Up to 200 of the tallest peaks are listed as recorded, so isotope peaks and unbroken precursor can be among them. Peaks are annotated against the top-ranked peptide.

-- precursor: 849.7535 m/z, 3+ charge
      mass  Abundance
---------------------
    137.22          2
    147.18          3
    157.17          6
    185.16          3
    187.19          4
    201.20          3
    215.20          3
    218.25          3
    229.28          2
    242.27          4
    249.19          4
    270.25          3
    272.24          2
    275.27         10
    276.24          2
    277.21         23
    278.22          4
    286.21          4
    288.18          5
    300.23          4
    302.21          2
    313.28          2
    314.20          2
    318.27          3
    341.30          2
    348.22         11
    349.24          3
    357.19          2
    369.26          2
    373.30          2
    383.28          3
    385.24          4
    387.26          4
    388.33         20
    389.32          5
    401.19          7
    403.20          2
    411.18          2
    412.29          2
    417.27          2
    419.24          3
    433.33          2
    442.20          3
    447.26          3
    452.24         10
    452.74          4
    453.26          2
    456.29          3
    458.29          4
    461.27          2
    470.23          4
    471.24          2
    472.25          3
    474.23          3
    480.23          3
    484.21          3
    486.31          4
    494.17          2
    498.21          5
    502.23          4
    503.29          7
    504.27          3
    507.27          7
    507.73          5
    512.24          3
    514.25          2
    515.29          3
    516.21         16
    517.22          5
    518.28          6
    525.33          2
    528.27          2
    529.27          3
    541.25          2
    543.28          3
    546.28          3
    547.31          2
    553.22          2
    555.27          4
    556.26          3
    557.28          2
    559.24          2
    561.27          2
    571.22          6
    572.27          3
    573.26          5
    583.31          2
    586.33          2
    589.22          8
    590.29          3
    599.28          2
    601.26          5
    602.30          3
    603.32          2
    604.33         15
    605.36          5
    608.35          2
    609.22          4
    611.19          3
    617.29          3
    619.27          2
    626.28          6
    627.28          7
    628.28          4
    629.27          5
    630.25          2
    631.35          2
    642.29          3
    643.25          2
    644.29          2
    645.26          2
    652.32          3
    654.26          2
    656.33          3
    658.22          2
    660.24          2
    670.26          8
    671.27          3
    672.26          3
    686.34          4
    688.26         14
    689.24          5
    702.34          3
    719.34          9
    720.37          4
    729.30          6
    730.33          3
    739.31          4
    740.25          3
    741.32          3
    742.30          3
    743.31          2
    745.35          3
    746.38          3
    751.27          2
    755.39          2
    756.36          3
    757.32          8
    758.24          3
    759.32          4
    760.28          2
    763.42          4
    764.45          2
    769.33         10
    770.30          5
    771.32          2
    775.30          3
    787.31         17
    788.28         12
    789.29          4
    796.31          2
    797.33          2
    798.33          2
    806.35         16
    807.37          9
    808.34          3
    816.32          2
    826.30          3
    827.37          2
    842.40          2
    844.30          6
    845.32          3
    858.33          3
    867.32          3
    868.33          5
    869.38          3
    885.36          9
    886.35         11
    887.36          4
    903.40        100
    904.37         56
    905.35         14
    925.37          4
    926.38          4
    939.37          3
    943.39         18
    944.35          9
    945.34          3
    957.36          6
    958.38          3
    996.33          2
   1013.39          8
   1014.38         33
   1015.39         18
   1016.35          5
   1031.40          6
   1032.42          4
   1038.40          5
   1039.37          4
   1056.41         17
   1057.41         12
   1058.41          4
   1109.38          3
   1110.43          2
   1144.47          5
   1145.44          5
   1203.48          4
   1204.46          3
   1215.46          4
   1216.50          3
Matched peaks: [(275.27, "y3"), (388.33, "y4"), (503.29, "y5"), (604.33, "y6"), (719.34, "y7"), (806.35, "y8"), (903.40, "y9"), (452.24, "y9^2+"), (516.21, "y10^2+"), (401.19, "b4"), (502.23, "b5"), (559.24, "b6"), (688.26, "b7"), (787.31, "b8"), (886.35, "b9"), (943.39, "b10"), (1056.41, "b11"), (885.36, "y9-H2O"), (670.26, "b7-H2O"), (769.33, "b8-H2O"), (389.32, "y4 isotope"), (605.36, "y6 isotope"), (671.27, "b7-H2O isotope"), (689.24, "b7 isotope"), (720.37, "y7 isotope"), (770.30, "b8-H2O isotope"), (807.37, "y8 isotope"), (887.36, "b9 isotope"), (904.37, "y9 isotope"), (944.35, "b10 isotope"), (1057.41, "b11 isotope")]
Best hit: VDGETGEVVGIFEAIQPSDTDLGAK
Est. probability: 99%
Modifications: none; Elemental formula: C110H175N27O42; Calculated mass: 2546.2388 Da; Mass error: -0.0 ppm; Backbone bonds with an ion: 16 of 24; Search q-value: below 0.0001; Order taken from the database: V1-E4, F12-I15, G23-K25

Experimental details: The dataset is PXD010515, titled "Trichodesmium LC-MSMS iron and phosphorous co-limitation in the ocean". Organism: Trichodesmium erythraeum IMS101. Digestion of the proteins employed trypsin. The instrument was Orbitrap Fusion. Fragment m/z values are accurate only to about 0.5.